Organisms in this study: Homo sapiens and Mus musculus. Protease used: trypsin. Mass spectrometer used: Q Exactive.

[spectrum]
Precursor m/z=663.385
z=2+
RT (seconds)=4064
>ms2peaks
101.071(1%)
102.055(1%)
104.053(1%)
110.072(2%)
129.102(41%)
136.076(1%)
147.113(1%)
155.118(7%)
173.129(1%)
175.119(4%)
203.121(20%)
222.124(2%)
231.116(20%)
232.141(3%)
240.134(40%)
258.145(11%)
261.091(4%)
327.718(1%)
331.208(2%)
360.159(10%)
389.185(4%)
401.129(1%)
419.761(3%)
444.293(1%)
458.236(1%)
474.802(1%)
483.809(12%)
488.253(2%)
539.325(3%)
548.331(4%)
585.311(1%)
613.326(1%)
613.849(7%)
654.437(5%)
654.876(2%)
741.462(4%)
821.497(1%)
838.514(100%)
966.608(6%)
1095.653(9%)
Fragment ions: 102.055 immonium E, 104.053 immonium M, 175.119 y1, 203.121 a2, 231.116 b2, 232.141 y2, 240.134 int(EK-H2O), 258.145 int(EK), 261.091 int(ME), 327.718 y6++, 331.208 y3, 360.159 b3, 389.185 int(MEK), 419.761 y8++, 444.293 y4, 474.802 y9-H2O++, 483.809 y9++, 488.253 b4, 539.325 y10-H2O++, 548.331 y10++, 585.311 b5, 613.849 y11++, 654.876 parent-NH3++, 741.462 y7, 838.514 y8, 966.608 y9, 1095.653 y10
Possible sequences: {"VMEKPSPLLVGR": "secure"}
Modifications: none
Calculated mass: 1324.7537 Da
Cleavages seen: 10 of 11
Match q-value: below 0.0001
Residues whose order the peaks leave open: P7-L8